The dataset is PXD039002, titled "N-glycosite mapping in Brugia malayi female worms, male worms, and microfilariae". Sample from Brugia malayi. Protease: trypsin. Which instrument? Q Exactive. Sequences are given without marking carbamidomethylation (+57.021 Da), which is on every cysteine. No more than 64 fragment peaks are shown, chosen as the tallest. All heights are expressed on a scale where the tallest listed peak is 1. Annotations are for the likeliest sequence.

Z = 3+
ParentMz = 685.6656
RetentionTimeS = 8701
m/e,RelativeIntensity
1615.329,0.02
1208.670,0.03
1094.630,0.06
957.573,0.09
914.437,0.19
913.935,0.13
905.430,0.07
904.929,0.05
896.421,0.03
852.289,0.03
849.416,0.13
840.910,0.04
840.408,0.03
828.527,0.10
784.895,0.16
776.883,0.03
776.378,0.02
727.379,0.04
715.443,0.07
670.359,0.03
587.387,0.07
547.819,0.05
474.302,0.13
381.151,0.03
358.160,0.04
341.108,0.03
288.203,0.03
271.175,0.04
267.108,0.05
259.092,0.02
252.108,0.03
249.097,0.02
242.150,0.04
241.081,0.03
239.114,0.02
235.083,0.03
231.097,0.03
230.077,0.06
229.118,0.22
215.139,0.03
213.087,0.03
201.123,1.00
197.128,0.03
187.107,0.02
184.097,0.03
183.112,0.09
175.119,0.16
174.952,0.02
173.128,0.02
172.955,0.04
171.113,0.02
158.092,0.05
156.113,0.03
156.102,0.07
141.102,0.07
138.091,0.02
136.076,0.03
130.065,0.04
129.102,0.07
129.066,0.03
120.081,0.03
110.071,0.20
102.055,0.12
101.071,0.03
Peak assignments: {"y1": 175.12, "y2": 288.20, "y4": 474.30, "y5": 587.39, "y6": 715.44, "y7": 828.53, "y8": 957.57, "y9": 1094.63, "y9 2+": 547.82, "y10": 1208.67, "y11 2+": 670.36, "y12 2+": 727.38, "y13 2+": 784.90, "y14 2+": 849.42, "y15 2+": 913.94, "b2": 229.12, "b3": 358.16, "y1-NH3": 158.09, "y2-NH3": 271.18, "y13-NH3 2+": 776.38, "y14-H2O 2+": 840.41, "y14-NH3 2+": 840.91, "y15-H2O 2+": 904.93, "y15-NH3 2+": 905.43, "a2": 201.12, "int SV": 187.11, "int N[Deamidated]N": 230.08, "int EE-CO": 231.10, "int HE-CO": 239.11, "int EE-H2O": 241.08, "int LQ": 242.15, "int HE-H2O": 249.10, "int NH": 252.11, "int EE": 259.09, "int HE": 267.11, "int NHE": 381.15, "imm. Q": 101.07, "imm. E": 102.06, "imm. H": 110.07, "y13-NH3 2+ 13C": 776.88, "y15 2+ 13C": 914.44}
First choice: DLEEN[Deamidated]NMNHELQISVLR
Chance of being right: 0.90
Alternatives: DLEENN[Deamidated]MNHELQISVLR - 0.10
Modifications: deamidation on N5
Chemical formula: C85H139N25O32S
Bonds covered: 14 of 16
Taxon: Brugia malayi
Measured neutral mass: 2053.975 Da